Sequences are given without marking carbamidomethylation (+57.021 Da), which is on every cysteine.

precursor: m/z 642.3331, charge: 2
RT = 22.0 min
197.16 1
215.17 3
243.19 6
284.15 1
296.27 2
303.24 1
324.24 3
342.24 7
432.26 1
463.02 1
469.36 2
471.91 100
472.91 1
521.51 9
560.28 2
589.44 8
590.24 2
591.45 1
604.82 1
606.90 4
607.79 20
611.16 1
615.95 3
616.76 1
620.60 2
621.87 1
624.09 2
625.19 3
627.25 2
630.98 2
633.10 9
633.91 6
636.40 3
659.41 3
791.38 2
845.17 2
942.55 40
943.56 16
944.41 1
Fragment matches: 303.24 = y2 | 432.26 = y3 | 560.28 = y4 | 659.41 = y5 | 942.55 = y8 | 471.91 = y8++ | 521.51 = y9++ | 243.19 = b2 | 342.24 = b3 | 324.24 = b3-H2O | 215.17 = a2 | 633.10 = precursor-H2O++ | 943.56 = y8 isotope
Peptide call: ELVPGEVQEQR - 99%
Modifications: none
Elemental formula: C54H90N16O20
Precursor error: -0.1 ppm
Explained intensity: 72%
Order taken from the database: E1-L2, P4-E6, Q10-R11

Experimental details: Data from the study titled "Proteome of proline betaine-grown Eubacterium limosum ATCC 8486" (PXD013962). This sample is of Eubacterium limosum origin. Sample conditions: strain: ATCC 8486; material: cells; medium: defined medium with 50 mM proline betaine; treatment: growth substrate proline betaine. Proteolytic enzyme: trypsin. Instrument for these spectra: Orbitrap Fusion. Fragment tolerance: 0.5 m/z.